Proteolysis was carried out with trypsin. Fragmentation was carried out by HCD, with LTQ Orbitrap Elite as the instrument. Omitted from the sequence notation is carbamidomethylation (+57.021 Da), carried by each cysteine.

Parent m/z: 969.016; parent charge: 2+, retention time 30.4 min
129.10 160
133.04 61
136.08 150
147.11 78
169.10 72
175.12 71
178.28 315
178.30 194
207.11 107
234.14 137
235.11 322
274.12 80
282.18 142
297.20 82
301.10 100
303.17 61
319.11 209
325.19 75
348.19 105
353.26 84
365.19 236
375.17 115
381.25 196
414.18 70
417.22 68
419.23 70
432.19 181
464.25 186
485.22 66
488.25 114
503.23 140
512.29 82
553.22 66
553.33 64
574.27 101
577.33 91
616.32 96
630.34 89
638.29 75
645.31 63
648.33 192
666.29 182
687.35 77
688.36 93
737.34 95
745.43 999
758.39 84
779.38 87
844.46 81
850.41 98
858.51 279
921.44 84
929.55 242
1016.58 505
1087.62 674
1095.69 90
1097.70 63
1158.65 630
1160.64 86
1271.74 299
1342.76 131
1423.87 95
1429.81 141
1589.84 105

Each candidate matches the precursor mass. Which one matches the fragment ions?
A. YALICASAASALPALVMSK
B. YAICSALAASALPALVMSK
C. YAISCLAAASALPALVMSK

Pick B, YAICSALAASALPALVMSK.

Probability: 99%
Fragment matches: 147.11: y1 | 234.14: y2 | 365.19: y3 | 464.25: y4 | 577.33: y5 | 745.43: y7 | 858.51: y8 | 929.55: y9 | 1016.58: y10 | 1087.62: y11 | 1158.65: y12 | 1271.74: y13 | 1429.81: y15 | 1589.84: y16 | 235.11: b2 | 348.19: b3 | 666.29: b6 | 779.38: b7 | 850.41: b8 | 921.44: b9 | 129.10: y1-H2O | 207.11: a2 | 638.29: a6 | 169.10: int PA | 274.12: int IC | 282.18: int ALP | 301.10: int CSA-H2O | 319.11: int CSA | 381.25: int PALV | 432.19: int AICS | 512.29: int PALVM | 133.04: immonium C(cam) | 136.08: immonium Y